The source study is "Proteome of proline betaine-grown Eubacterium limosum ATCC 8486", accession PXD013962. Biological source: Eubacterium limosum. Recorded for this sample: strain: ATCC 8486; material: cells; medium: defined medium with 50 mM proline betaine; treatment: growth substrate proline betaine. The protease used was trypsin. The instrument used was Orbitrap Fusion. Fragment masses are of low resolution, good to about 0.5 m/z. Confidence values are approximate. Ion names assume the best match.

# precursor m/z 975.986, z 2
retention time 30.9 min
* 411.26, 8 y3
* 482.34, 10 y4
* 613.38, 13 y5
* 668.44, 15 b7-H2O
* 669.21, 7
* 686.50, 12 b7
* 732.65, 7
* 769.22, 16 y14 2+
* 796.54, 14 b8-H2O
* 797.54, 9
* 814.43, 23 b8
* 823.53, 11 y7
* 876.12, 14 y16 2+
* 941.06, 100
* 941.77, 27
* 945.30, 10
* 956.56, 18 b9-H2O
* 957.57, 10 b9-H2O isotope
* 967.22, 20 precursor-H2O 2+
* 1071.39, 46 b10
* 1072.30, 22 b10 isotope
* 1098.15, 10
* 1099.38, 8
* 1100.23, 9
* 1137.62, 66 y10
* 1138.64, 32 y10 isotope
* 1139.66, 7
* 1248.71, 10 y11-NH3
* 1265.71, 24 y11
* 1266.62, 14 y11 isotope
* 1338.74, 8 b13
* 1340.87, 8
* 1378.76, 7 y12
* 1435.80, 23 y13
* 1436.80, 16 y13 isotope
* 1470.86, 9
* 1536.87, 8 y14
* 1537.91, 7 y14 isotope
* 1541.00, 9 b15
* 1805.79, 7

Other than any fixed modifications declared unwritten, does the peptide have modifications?
Reportable modification: yes; carbamidomethylation on C9.

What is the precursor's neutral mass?
Computed: 1949.957 Da. Method: (m/z − 1.00728) × 2.

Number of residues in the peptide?
Number of residues: 18.

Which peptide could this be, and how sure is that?
TVDVTGLQC[+57.0215]PGPLMATYK (very high, 99%)